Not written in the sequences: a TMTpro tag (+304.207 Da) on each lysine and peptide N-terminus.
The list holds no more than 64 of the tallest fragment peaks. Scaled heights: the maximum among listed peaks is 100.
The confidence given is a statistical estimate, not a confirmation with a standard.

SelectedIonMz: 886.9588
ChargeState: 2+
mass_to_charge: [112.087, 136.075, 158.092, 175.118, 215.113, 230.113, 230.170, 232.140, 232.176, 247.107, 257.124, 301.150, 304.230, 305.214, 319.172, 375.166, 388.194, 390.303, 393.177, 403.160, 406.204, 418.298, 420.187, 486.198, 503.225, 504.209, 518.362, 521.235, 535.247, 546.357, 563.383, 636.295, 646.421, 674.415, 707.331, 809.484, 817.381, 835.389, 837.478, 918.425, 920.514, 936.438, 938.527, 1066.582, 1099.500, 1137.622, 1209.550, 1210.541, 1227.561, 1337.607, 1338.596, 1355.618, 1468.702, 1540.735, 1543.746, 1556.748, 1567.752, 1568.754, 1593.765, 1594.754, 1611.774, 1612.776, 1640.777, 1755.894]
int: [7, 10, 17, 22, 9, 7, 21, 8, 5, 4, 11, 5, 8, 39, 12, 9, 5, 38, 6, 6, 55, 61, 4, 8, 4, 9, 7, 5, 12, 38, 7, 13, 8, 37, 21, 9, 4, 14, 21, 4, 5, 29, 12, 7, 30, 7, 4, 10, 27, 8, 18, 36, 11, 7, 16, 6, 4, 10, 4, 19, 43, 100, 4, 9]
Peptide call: LQQYTQATESSGR (almost certain, 99%)
Mods: only the fixed ones | Precursor mass error: +0.3 ppm | Cleavages seen: 12 of 12 | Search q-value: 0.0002 | Protein match: Lymphocyte-specific protein 1 (Lsp1, P19973) | Location: 222-234 | Taxon: Mus musculus | Residues whose order the peaks leave open: none
Assignments:
| m/z | ion |
|---|---|
| 112.087 | immonium R-NH3 |
| 136.075 | immonium Y |
| 158.092 | y1-NH3 |
| 175.118 | y1 |
| 215.113 | y2-NH3 |
| 230.113 | internal TQ |
| 232.140 | y2 |
| 257.124 | internal QQ |
| 301.150 | internal TQA |
| 305.214 | tag ion |
| 319.172 | y3 |
| 375.166 | internal QYT-H2O |
| 388.194 | y4-H2O |
| 390.303 | a1 |
| 393.177 | internal QYT |
| 406.204 | y4 |
| 418.298 | b1 |
| 420.187 | internal QQY |
| 518.362 | a2 |
| 521.235 | internal QQYT |
| 535.247 | y5 |
| 546.357 | b2 |
| 636.295 | y6 |
| 646.421 | a3 |
| 674.415 | b3 |
| 707.331 | y7 |
| 809.484 | a4 |
| 817.381 | y8-H2O |
| 835.389 | y8 |
| 837.478 | b4 |
| 918.425 | y9-H2O |
| 920.514 | b5-H2O |
| 936.438 | y9 |
| 938.527 | b5 |
| 1066.582 | b6 |
| 1099.500 | y10 |
| 1137.622 | b7 |
| 1209.550 | y11-H2O |
| 1210.541 | y11-NH3 |
| 1227.561 | y11 |
| 1337.607 | y12-H2O |
| 1338.596 | y12-NH3 |
| 1355.618 | y12 |

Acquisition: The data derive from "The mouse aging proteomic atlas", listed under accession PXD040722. Sample: Mus musculus. Sample conditions: strain: C57BL/6J; genotype: wild type; mixed in run: ages 6, 15, 24 and 30 months. Digestion was done with trypsin. MS/MS acquired on Orbitrap Fusion Lumos.